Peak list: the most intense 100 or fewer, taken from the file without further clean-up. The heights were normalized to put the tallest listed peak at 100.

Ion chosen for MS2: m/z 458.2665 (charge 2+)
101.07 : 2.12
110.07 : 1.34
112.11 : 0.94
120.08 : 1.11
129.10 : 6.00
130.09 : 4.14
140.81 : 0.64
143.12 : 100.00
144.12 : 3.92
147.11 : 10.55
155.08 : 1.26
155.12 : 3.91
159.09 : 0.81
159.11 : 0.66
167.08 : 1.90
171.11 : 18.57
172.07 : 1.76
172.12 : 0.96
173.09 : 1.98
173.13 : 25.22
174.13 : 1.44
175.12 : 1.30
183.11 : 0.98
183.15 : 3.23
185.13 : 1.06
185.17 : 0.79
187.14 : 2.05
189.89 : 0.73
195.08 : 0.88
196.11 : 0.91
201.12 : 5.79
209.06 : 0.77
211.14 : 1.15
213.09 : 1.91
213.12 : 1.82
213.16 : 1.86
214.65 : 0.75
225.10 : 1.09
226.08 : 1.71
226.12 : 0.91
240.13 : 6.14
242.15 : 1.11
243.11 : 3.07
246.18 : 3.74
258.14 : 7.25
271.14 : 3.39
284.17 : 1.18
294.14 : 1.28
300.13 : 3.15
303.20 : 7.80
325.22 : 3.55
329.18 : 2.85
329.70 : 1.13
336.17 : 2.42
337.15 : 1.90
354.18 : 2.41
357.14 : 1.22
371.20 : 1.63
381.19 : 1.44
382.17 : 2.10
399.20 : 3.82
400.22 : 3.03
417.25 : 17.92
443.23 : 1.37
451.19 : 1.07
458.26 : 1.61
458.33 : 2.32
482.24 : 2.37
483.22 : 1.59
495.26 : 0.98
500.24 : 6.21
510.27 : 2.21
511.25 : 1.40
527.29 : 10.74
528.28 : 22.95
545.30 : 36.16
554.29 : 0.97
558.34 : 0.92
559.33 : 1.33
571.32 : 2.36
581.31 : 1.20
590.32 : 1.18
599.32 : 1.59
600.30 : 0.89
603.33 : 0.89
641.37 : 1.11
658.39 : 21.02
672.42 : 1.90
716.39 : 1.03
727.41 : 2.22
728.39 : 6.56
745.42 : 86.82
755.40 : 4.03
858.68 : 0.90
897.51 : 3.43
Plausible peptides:
#1 GLSIQNGVK	99%
Chemical formula: C39H70N12O13 | Stretches of unproven order: G1-L2
Interpreted peaks: y1 (147.11), y2 (246.18), y3 (303.20), y4 (417.25), y5 (545.30), y6 (658.39), y6(2+) (329.70), y7 (745.42), b2 (171.11), b3 (258.14), y1-H2O (129.10), y1-NH3 (130.09), y4-NH3 (400.22), y5-NH3 (528.28), y6-NH3 (641.37), y7-H2O (727.41), y7-NH3 (728.39), b3-H2O (240.13), a2 (143.12), internal NG (172.07), internal LS-CO (173.13), internal LS-H2O (183.11), internal LS (201.12), internal IQ (242.15), internal QN (243.11), internal NGV (271.14), internal QNG (300.13), internal SIQ (329.18), internal QNGV (399.20), internal SIQN (443.23), imm. Q (101.07), a2 iso1 (144.12), b2 iso1 (172.12), internal LS-CO iso1 (174.13)

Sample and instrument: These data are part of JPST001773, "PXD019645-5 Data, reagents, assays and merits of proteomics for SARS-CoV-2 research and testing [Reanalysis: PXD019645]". The protein sample was treated with trypsin for digestion. Tandem mass spectra were obtained on Orbitrap Fusion Lumos.